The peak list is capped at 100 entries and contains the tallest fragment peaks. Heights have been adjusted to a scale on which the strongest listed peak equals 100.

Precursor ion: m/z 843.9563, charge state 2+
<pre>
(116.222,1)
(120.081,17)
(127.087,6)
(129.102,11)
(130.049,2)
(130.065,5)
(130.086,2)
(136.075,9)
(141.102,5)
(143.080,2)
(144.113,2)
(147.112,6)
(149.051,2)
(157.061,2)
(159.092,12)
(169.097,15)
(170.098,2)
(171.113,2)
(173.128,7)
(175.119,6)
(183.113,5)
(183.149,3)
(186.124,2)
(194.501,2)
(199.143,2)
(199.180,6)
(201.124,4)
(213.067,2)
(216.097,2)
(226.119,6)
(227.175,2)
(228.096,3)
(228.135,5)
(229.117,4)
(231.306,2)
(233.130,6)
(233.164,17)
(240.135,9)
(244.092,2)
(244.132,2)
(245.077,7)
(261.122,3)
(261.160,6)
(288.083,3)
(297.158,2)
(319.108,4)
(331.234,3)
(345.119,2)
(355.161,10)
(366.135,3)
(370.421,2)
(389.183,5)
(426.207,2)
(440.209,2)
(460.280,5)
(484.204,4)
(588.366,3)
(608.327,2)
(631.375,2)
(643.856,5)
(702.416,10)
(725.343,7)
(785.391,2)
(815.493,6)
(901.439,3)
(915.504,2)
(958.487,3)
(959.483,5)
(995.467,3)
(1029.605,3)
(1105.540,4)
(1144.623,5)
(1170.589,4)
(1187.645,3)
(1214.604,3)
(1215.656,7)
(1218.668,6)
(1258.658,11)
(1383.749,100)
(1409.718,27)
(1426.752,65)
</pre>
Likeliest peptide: FLPAADEQIAK(carb)EALK 0.90
Modifications: carbamylation on K11 | Error: -0.5 ppm | Source protein: Dihydrolipoyl dehydrogenase (lpdG, Q9I3D1) | Position in protein: 216-230 | Precursor neutral mass: 1685.898 Da
Matched peaks: 120.08 -> imm F | 129.10 -> y1-H2O | 130.09 -> y1-NH3 | 147.11 -> y1 | 233.16 -> a2 | 240.14 -> int PAA | 261.16 -> b2 | 331.23 -> y3 | 355.16 -> int PAAD | 460.28 -> y4 | 484.20 -> int PAADE | 631.38 -> y5 | 702.42 -> y6 | 815.49 -> y7 | 1170.59 -> y10-NH3 | 1187.65 -> y10 | 1258.66 -> y11 | 1409.72 -> b13-H2O | 1426.75 -> y13

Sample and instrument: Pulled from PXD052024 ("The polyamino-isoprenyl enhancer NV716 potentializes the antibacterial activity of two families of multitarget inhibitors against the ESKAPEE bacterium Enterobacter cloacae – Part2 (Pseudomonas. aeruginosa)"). Species sampled: Pseudomonas aeruginosa BWHPSA046. The sample: strain: PAO1; material: total cell lysate; extract: streptavidin enrichment of desthiobiotin-clicked proteins. Proteolysis: trypsin. Note that the instrument was Q Exactive Plus. The peak lists were processed by MaxQuant, which moves fragments of known charge to their 1+ m/z.